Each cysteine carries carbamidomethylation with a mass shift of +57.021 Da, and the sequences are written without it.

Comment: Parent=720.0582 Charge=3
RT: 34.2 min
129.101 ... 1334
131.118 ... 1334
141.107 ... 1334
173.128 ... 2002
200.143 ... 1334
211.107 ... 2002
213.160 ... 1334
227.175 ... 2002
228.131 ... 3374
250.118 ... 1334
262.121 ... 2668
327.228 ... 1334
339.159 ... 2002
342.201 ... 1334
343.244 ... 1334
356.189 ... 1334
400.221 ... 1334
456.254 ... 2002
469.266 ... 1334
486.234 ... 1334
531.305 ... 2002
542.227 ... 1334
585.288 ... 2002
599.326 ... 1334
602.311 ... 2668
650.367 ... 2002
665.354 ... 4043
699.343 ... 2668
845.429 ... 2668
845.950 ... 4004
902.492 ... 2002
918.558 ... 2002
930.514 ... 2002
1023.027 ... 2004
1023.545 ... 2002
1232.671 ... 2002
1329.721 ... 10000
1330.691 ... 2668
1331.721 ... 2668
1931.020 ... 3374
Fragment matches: y10 at 1232.671 | y11 at 1329.721 | y11++ at 665.354 | y14++ at 845.429 | y16++ at 930.514 | y17 at 1931.020 | y18++ at 1023.027 | b2 at 228.131 | b4 at 356.189 | y1-H2O at 129.101 | b2-NH3 at 211.107 | b6-NH3 at 599.326 | a2 at 200.143 | int PWEE at 542.227
Possible peptides:
1) INAGLFNVPWEETEAVLKK - 90%
Modified residues: none | Formula: C100H156N24O29 | Theoretical neutral mass: 2157.1470 Da | Error: +2.7 ppm | Explained intensity: 43% | Cleavages seen: 7 of 18 | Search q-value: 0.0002 | Measured neutral mass: 2157.153 Da

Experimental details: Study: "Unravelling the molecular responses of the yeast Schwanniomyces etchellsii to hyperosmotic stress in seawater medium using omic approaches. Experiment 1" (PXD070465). Sample conditions: organism: Schwanniomyces etchellsii; strain: CECT 11406; material: yeast cells. Protease for the digest: trypsin. The measurements were made on TripleTOF 6600+.